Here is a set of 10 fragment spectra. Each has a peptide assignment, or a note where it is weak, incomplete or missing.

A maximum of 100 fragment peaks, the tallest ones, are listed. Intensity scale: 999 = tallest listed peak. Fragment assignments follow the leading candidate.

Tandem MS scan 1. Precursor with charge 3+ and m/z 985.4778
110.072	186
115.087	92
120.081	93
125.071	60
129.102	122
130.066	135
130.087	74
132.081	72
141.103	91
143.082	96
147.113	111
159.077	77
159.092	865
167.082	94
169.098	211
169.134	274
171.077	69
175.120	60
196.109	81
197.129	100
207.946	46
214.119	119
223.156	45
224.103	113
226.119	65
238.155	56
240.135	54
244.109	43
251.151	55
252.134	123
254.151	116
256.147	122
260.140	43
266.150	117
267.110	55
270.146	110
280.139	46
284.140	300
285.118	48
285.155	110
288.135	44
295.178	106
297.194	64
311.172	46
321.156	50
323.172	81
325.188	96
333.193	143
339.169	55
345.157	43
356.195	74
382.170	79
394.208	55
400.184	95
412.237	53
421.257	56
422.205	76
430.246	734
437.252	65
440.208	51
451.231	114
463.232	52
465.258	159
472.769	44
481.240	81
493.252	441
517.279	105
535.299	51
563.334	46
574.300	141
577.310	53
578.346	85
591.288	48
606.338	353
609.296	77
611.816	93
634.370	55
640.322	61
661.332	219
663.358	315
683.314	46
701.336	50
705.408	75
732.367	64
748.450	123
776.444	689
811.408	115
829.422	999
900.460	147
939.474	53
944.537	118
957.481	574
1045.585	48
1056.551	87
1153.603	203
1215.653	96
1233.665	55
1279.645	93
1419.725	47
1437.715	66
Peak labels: 829.422 [y8] | 159.092 [W immonium] | 430.246 [y3] | 776.444 [b9] | 957.481 [y10] | 493.252 [b6] | 606.338 [b7] | 663.358 [b8] | 284.140 [int(PW)] | 169.134 [int(PV-CO)] | 661.332 [y6] | 169.098 [int(PA)] | 1153.603 [y12] | 110.072 [H immonium] | 465.258 [a6] | 900.460 [y9] | 333.193 [y2] | 574.300 [y5] | 748.450 [a9] | 252.134 [int(PAT-H2O)] | 256.147 [int(PW-CO)] | 129.102 [y1-H2O] | 214.119 [b3] | 944.537 [b11] | 254.151 [int(PVG)] | 811.408 [y8-H2O] | 147.113 [y1] | 270.146 [int(PAT)] | 285.155 [b4] | 517.279 [y4] | 197.129 [int(PV)] | 143.082 [b2] | 325.188 [int(PVGA)] | 1215.653 [b14-H2O] | 400.184 [int(PASGS)] | 611.816 [y13-H3PO4²⁺] | 1279.645 [y14-H3PO4] | 115.087 [a2] | 141.103 [int(PA-CO)] | 1056.551 [y11] | 578.346 [a7] | 196.109 [b3-H2O] | 159.077 [int(GT)] | 130.087 [y1-NH3] | 356.195 [b5] | 1437.715 [y16-H3PO4] | 226.119 [int(GAP)] | 437.252 [b10²⁺] | 732.367 [y7] | 640.322 [y14-H3PO4²⁺] | 125.071 [b2-H2O] | 421.257 [int(HIGL)] | 1233.665 [b14] | 251.151 [int(HI)] | 240.135 [int(APA)] | 412.237 [y3-H2O] | 577.310 [y12²⁺] | 939.474 [y10-H2O] | 1045.585 [b12] | 280.139 [int(AAH)] | 223.156 [int(HI-CO)] | 472.769 [b11²⁺] | 288.135 [int(TW)] | 244.109 [int(WG)] | 345.157 [int(TWG)] | 260.140 [int(TW-CO)]
Candidate: AAAAAHIGLPATSTWGTGS[Phospho]PVGAPASGSPWK [98%]
PTMs: phosphorylation on S19
Chemical formula: C129H197N36O42P
Monoisotopic mass: 2953.4124 Da
Explained intensity: 82%

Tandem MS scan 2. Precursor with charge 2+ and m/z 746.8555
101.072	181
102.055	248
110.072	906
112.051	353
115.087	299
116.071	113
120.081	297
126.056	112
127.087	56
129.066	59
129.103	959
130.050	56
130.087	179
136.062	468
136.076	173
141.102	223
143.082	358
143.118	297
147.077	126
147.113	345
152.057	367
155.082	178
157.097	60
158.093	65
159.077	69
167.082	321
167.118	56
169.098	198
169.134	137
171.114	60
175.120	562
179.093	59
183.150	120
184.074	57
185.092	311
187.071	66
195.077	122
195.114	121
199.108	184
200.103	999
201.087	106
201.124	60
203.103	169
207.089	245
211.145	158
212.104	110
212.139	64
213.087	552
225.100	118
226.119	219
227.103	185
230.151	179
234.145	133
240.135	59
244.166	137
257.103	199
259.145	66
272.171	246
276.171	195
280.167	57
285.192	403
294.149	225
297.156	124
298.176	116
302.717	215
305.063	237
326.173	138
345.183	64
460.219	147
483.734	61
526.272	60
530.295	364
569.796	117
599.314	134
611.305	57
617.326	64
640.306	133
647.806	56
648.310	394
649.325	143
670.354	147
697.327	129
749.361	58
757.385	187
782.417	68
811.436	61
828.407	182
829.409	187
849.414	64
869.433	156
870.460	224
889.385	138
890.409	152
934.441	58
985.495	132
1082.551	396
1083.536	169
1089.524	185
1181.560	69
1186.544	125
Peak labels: 200.103 [b3] | 129.103 [y1-H2O] | 1082.551 [y11-H3PO4] | 530.295 [y5] | 143.082 [b2] | 147.113 [y1] | 115.087 [a2] | 757.385 [y8-H3PO4] | 101.072 [Q immonium] | 130.087 [y1-NH3] | 1083.536 [y11-H3PO4 M+1] | 670.354 [y7-H3PO4] | 326.173 [int(LPD)] | 599.314 [y6-H3PO4] | 234.145 [y2] | 985.495 [y10-H3PO4] | 297.156 [int(PAQ)]
Candidate: AAGLPDISAS[Phospho]PAQSK [70%]; AAGLPDIS[Phospho]ASPAQSK [30%]
The site of the modification is ambiguous.

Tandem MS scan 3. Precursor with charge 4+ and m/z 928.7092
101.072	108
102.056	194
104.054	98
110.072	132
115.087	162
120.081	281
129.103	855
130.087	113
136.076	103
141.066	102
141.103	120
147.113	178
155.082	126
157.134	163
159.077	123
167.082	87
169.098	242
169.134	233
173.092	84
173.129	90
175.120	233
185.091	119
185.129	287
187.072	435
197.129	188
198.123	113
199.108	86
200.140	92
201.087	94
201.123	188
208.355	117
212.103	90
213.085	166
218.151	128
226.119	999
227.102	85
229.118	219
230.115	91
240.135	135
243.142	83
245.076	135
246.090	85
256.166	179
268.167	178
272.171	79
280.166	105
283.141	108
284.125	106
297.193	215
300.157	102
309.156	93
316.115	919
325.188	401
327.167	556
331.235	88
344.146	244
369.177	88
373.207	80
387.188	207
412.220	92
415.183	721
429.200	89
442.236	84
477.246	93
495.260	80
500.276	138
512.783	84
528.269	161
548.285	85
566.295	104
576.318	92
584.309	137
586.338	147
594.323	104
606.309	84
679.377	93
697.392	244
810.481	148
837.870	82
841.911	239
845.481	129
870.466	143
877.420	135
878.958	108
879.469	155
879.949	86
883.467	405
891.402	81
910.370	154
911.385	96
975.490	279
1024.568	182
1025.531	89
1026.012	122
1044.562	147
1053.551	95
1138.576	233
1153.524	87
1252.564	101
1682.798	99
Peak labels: -
Candidate: unassigned

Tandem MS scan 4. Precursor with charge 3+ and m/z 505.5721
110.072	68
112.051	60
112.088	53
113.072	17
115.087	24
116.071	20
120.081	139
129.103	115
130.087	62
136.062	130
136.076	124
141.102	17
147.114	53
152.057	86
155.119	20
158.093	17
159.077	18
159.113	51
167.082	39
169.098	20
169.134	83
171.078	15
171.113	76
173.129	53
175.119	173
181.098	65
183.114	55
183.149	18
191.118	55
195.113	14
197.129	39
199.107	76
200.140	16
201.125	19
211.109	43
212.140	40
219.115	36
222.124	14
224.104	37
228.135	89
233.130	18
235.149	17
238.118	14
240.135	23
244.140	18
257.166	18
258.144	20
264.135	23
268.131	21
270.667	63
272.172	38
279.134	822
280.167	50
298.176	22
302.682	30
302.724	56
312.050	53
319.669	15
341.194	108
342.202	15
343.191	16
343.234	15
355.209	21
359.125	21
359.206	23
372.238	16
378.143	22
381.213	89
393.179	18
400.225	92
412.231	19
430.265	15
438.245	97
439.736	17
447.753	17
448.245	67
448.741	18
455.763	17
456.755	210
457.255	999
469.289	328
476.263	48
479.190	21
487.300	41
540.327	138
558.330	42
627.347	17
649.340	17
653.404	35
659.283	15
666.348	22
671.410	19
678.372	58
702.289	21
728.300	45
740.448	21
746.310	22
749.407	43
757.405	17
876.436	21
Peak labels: 469.289 [y4-H3PO4] | 540.327 [y5-H3PO4] | 129.103 [y1-H2O] | 381.213 [b4-H3PO4] | 171.113 [a2] | 199.107 [b2] | 181.098 [b2-H2O] | 270.667 [y5-H3PO4²⁺] | 130.087 [y1-NH3] | 147.114 [y1] | 112.088 [R-NH3 immonium] | 280.167 [b3-H2O] | 653.404 [y6-H3PO4] | 666.348 [b7-H3PO4] | 746.310 [b7-H2O] | 298.176 [b3] | 479.190 [b4] | 740.448 [y7-H3PO4] | 235.149 [y4-H3PO4²⁺] | 372.238 [y3-H3PO4] | 659.283 [b6-H2O]
Candidate: TPVT[Phospho]PTSIAPS[Phospho]RK [50%]; T[Phospho]PVTPTSIAPS[Phospho]RK [15%]; TPVT[Phospho]PTS[Phospho]IAPSRK [10%]
The site of the modification is ambiguous.

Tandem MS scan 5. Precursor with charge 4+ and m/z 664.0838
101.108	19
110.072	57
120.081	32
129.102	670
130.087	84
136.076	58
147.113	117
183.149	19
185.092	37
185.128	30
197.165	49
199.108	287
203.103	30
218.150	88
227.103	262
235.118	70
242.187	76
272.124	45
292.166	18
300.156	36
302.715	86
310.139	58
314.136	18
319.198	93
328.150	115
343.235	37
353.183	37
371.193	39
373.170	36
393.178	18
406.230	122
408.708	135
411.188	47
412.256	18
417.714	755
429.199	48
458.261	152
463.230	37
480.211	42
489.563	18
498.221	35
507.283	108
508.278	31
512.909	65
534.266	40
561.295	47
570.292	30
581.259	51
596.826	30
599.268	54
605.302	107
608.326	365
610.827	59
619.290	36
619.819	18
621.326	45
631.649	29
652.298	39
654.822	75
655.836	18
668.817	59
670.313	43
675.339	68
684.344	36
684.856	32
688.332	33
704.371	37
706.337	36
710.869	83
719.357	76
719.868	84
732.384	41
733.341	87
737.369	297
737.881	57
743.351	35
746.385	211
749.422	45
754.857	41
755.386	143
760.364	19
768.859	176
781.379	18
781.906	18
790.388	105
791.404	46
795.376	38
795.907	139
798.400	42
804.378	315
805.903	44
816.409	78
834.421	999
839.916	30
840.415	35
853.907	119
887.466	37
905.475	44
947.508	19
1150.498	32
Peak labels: 834.421 [y8] | 417.714 [y8²⁺] | 129.102 [y1-H2O] | 608.326 [y6] | 804.378 [b14²⁺] | 737.369 [y7] | 199.108 [int(PE-CO)] | 227.103 [int(PE)] | 768.859 [b13²⁺] | 458.261 [b4] | 755.386 [b14-H3PO4²⁺] | 408.708 [y8-H2O²⁺] | 406.230 [y4] | 853.907 [b15²⁺] | 147.113 [y1] | 328.150 [int(PET)] | 507.283 [y5] | 605.302 [int(PHVEAA)] | 319.198 [y3] | 218.150 [y2] | 733.341 [b12²⁺] | 719.868 [b13-H3PO4²⁺] | 130.087 [y1-NH3] | 816.409 [y8-H2O] | 242.187 [b2] | 719.357 [y7-H2O] | 235.118 [int(PH)] | 512.909 [b13³⁺] | 668.817 [b11²⁺] | 136.076 [Y immonium] | 310.139 [int(PET-H2O)] | 110.072 [H immonium] | 429.199 [int(PETT)] | 621.326 [b5] | 749.422 [b6] | 272.124 [int(EAA)] | 905.475 [b8-H3PO4] | 534.266 [int(PHVEA)] | 371.193 [int(VEAA)] | 795.376 [b14-H2O²⁺] | 185.092 [int(TT-H2O)] | 463.230 [int(PHVE)] | 343.235 [b3] | 300.156 [int(VEA)] | 619.290 [b10²⁺] | 508.278 [y5 M+1] | 203.103 [int(TT)] | 570.292 [b10-H3PO4²⁺] | 101.108 [a1] | 947.508 [y9] | 292.166 [int(YK)]
Candidate: KLTDYKSS[Phospho]PHVEAAVIPETTSTAK [70%]; KLTDYKS[Phospho]SPHVEAAVIPETTSTAK [25%]
The site of the modification is ambiguous.

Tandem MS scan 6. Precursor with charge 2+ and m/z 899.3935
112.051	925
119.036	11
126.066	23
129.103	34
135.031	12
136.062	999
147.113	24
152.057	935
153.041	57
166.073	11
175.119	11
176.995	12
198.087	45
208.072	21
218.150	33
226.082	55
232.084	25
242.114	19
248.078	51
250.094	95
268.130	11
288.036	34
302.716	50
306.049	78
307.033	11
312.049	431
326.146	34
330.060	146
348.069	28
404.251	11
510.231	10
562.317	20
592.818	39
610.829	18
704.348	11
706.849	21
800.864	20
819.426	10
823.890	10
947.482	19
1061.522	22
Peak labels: -
Candidate: no confident match

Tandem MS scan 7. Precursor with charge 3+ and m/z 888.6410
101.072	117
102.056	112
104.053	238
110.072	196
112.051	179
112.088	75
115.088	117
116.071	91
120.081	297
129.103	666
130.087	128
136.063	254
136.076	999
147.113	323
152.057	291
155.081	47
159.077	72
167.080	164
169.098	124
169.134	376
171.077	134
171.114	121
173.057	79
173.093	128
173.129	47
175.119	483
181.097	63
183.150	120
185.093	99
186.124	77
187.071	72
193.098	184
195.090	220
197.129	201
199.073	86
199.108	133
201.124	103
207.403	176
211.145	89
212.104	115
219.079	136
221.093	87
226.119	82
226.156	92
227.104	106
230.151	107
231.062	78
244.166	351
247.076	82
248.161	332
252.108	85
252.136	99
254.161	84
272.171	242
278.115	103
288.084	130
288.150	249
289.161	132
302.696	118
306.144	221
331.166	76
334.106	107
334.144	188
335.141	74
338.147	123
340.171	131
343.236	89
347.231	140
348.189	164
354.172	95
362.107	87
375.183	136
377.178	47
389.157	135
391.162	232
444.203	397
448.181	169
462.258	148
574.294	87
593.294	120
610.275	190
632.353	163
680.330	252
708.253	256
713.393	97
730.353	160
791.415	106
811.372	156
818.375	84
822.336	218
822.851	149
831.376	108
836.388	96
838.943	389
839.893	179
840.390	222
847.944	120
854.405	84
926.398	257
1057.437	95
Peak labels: -
Candidate: unknown

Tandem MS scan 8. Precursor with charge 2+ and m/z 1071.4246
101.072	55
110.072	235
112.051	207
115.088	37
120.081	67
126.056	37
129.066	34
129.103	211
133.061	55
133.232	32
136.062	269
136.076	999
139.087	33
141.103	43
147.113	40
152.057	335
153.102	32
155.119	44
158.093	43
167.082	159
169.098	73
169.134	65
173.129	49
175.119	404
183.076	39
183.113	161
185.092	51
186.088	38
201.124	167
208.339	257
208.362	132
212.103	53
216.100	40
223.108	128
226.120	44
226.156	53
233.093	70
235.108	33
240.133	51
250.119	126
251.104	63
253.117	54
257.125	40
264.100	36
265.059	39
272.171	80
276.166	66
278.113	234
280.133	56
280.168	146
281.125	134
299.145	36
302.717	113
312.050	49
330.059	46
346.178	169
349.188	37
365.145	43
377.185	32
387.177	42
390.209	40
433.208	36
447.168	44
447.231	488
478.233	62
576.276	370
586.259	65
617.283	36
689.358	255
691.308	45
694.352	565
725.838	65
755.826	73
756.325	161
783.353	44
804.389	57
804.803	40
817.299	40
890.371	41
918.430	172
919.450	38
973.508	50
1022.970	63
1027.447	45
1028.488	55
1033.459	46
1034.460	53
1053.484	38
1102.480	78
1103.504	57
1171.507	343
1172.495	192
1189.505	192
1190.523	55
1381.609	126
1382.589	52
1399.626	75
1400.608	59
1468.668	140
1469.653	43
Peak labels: 136.076 [Y immonium] | 447.231 [y4] | 175.119 [y1] | 576.276 [y5] | 689.358 [y6] | 1189.505 [y11-H3PO4] | 918.430 [y8] | 346.178 [b3-H2O] | 201.124 [b2] | 183.113 [b2-H2O] | 1102.480 [y10-H3PO4] | 276.166 [y2] | 478.233 [b4] | 804.389 [y7] | 1190.523 [y11-H3PO4 M+1] | 1034.460 [y9 M+1] | 173.129 [a2] | 1033.459 [y9] | 365.145 [int(SYN)] | 158.093 [y1-NH3] | 390.209 [y3]
Candidate: LSYNPS[Phospho]LSS[Phospho]DNDIEGNTR [80%]; LSYNPS[Phospho]LS[Phospho]SDNDIEGNTR [15%]
The site of the modification is ambiguous.

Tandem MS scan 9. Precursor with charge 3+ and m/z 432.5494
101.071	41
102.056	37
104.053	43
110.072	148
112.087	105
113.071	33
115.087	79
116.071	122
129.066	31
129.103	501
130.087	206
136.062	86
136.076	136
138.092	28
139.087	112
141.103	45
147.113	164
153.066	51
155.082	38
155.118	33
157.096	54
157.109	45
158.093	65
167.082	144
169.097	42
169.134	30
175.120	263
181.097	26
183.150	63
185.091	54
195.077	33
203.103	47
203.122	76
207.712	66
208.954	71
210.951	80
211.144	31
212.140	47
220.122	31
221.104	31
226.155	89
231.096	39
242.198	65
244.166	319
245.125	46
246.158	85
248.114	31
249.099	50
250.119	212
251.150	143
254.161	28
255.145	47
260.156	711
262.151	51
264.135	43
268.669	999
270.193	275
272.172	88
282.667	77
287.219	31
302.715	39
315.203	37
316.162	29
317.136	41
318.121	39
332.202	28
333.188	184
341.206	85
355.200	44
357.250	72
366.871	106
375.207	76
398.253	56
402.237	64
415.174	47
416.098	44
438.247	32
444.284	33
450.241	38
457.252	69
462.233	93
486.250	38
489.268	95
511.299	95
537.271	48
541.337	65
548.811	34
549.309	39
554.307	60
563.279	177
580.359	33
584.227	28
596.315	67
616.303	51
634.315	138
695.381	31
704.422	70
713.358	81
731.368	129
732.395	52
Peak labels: -
Candidate: none found

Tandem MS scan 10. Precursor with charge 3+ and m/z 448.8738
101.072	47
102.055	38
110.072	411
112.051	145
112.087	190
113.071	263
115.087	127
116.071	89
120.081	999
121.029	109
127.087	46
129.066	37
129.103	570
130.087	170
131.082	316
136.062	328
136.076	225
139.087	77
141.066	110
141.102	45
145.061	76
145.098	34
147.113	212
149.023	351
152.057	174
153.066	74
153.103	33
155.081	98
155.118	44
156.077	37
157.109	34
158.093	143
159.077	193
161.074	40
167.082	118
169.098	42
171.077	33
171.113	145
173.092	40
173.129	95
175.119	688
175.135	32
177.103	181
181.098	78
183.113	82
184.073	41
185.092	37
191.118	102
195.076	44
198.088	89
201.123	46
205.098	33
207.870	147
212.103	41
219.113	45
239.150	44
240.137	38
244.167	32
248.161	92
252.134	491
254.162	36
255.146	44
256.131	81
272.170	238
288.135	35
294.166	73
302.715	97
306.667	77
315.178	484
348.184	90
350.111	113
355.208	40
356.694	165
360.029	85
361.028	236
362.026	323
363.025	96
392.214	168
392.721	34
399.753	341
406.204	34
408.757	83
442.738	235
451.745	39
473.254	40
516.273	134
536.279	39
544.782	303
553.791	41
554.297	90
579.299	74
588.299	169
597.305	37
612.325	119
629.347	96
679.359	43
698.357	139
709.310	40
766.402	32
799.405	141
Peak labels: 120.081 [F immonium] | 175.119 [y1] | 315.178 [y5²⁺] | 131.082 [a2] | 544.782 [y10-H3PO4²⁺] | 442.738 [y8-H3PO4²⁺] | 159.077 [b2] | 112.087 [R-NH3 immonium] | 588.299 [y11-H3PO4²⁺] | 392.214 [y7-H3PO4²⁺] | 356.694 [y6-H3PO4²⁺] | 158.093 [y1-NH3] | 516.273 [y9-H3PO4²⁺] | 612.325 [y5-NH3] | 350.111 [int(AT[Phospho]P)] | 141.066 [b2-H2O] | 629.347 [y5] | 198.088 [b3-H2O] | 306.667 [y5-NH3²⁺] | 392.721 [y7-H3PO4²⁺ M+1] | 157.109 [y1-H2O]
Candidate: ASGFTAT[Phospho]PSNRR [98%]
PTMs: phosphorylation on T7
Chemical formula: C52H86N19O21P
Monoisotopic mass: 1343.5983 Da
Explained intensity: 36%

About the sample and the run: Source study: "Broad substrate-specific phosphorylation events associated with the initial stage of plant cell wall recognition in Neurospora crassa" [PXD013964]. The sample comes from Neurospora crassa. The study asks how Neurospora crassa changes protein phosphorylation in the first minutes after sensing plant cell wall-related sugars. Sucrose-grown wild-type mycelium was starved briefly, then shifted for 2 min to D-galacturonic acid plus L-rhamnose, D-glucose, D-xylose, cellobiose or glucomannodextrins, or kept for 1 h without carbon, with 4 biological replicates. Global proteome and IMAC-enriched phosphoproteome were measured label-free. Which instrument? Q Exactive.